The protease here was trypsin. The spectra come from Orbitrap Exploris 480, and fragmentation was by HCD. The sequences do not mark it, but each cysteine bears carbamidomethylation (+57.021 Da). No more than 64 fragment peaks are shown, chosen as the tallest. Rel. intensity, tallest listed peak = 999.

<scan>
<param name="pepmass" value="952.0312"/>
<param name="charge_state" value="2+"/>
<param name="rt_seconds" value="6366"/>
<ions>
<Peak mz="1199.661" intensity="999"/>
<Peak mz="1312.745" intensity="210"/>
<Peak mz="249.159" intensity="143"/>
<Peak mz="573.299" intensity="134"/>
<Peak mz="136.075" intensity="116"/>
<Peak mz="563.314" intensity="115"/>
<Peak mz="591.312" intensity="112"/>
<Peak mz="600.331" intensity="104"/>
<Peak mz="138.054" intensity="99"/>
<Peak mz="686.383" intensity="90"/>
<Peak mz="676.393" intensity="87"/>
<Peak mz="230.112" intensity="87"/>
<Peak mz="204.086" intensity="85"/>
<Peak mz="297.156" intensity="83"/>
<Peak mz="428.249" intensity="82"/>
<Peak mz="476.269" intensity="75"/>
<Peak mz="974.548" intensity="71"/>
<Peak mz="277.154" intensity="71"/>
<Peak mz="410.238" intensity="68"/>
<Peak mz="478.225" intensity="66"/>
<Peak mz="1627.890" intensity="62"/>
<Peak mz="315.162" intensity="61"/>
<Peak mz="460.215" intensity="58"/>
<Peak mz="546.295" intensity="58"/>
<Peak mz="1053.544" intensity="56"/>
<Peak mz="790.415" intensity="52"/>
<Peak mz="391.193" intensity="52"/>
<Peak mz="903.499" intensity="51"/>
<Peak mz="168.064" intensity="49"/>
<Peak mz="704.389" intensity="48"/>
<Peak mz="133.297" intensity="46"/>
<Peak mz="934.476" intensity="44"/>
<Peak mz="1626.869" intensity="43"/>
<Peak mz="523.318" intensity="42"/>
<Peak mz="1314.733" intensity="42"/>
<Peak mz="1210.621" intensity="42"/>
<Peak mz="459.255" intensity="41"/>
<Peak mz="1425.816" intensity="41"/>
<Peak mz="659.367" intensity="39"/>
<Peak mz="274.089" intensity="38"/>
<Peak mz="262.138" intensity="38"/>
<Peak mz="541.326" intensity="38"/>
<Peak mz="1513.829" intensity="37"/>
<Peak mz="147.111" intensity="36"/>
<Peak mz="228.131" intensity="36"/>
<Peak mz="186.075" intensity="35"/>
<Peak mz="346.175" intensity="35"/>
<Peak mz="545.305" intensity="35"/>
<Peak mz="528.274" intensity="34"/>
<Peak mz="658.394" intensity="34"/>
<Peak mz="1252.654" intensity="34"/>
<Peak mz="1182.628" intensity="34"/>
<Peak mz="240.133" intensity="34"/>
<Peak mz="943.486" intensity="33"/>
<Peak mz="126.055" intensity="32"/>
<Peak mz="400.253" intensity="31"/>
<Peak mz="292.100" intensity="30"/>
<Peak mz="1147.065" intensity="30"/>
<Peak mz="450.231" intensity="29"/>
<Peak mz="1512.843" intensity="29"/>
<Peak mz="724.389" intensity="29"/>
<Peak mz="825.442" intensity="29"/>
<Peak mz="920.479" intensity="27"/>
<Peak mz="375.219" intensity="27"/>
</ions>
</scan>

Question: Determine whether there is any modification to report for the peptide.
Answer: None.

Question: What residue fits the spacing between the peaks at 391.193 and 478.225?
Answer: The spacing of 87.032 matches serine (S), whose residue mass is 87.032.

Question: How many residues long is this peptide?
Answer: The peptide is 18 residues long.

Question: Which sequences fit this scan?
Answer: YLGGSILPQALNSITLDK
Reliability: 99%

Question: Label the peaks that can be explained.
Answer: [(1199.661, "y11"), (1312.745, "y12"), (249.159, "a2"), (573.299, "b6-H2O"), (136.075, "immonium Y"), (563.314, "a6"), (591.312, "b6"), (600.331, "y11++"), (686.383, "b7-H2O"), (676.393, "y6"), (297.156, "internal-PQA"), (428.249, "internal-LNSI"), (476.269, "y4"), (974.548, "y9"), (277.154, "b2"), (410.238, "internal-LPQA"), (478.225, "b5"), (315.162, "internal-LNS"), (460.215, "b5-H2O"), (790.415, "y7"), (391.193, "b4"), (903.499, "y8"), (704.389, "b7"), (1626.869, "y16"), (1210.621, "b12-NH3"), (1425.816, "y13"), (659.367, "y6-NH3"), (262.138, "y2"), (147.111, "y1"), (228.131, "internal-LN"), (1182.628, "y11-NH3"), (450.231, "a5"), (1512.843, "y14"), (375.219, "y3")]

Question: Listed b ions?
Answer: b2, b4, b5, b6 and b7.